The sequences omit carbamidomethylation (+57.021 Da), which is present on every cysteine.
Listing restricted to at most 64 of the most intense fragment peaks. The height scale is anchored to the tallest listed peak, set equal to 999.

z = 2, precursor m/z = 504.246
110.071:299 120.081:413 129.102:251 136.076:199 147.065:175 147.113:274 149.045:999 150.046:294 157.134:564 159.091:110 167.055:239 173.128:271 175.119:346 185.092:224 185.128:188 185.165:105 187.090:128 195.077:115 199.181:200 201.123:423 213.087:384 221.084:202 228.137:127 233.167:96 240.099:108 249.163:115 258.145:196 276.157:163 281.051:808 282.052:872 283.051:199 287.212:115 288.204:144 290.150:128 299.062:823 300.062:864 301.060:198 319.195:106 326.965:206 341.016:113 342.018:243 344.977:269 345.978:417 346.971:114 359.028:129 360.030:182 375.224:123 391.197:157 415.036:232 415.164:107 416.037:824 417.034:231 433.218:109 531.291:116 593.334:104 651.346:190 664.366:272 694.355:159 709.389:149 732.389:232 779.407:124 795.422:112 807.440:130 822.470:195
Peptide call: [Delta:H(2)C(2)]-EGMAAFVEK
Conf.: weak, 40%
Alternatives: none of these (weak, 60%)
Explained peaks:
m/z 120.08: F immonium
m/z 213.09: b2
m/z 147.11: y1
m/z 664.37: y6
m/z 129.10: y1-H2O
m/z 185.09: a2
m/z 258.15: y2-H2O
m/z 276.16: y2
m/z 375.22: y3
m/z 195.08: b2-H2O
m/z 415.16: b4
m/z 593.33: y5

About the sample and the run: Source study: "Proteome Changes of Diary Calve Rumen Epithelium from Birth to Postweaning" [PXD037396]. The sample originates from Bos taurus. Conditions of this sample: strain: Holstein; material: rumen epithelium. Peptides were produced with trypsin as the protease. MS/MS on Q Exactive HF, fragmentation by HCD.